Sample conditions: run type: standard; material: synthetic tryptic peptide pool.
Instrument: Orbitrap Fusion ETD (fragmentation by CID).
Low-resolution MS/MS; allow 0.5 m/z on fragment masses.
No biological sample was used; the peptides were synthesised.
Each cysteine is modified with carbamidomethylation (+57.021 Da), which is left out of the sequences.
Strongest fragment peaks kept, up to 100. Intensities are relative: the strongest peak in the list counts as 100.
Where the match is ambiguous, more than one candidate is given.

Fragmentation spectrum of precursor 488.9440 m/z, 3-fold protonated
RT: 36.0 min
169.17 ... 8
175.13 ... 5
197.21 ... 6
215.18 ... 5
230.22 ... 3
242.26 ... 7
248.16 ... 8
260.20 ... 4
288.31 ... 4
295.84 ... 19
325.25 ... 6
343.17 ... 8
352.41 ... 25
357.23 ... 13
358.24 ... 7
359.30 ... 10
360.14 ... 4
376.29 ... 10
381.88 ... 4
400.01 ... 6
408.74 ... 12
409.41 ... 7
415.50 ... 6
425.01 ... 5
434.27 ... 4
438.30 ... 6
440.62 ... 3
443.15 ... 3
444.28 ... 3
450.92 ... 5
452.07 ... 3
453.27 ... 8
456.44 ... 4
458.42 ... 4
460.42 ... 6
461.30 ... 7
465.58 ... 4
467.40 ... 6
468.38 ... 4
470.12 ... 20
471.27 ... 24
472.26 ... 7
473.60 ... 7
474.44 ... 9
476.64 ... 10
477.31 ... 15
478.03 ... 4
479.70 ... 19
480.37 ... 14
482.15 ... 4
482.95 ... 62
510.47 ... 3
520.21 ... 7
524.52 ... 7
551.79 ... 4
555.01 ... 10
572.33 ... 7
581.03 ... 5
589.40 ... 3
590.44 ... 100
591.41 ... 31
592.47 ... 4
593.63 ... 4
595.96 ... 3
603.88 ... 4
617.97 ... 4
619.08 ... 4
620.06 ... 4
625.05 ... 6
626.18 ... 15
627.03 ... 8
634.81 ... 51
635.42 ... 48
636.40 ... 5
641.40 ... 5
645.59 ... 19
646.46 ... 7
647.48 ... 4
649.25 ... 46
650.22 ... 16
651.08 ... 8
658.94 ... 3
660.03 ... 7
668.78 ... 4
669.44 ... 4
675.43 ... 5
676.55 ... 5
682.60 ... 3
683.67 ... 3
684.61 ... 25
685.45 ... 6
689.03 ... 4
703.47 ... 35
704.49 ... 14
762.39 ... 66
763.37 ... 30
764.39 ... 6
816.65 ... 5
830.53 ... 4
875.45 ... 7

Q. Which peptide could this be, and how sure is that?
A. PVCYEIITLKTK, 99%

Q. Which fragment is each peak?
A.
169.17: a2
197.21: b2
230.22: y2-H2O
248.16: y2
295.84: y5^2
352.41: y6^2
357.23: b3
359.30: y3-NH3
376.29: y3
408.74: y7^2
471.27: y4-H2O
472.26: y4-H2O 13C
482.95: precursor-H2O^3
520.21: b4
555.01: y9^2
590.44: y5
591.41: y5 13C
634.81: y10^2
649.25: b5
650.22: b5 13C
684.61: y11^2
703.47: y6
704.49: y6 13C
762.39: b6
763.37: b6 13C
816.65: y7
875.45: b7

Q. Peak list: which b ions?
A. b2, b3, b4, b5, b6 and b7.

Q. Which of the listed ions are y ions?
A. y2, y3, y5, y6, y7, y9, y10 and y11.

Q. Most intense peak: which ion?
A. You are looking at y5 at m/z 590.44, which corresponds to the last 5 residues (TLKTK), charge 1+.

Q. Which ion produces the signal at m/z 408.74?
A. The ion y7^2 gives the peak at m/z 408.74; it corresponds to the last 7 residues (IITLKTK), charge 2+.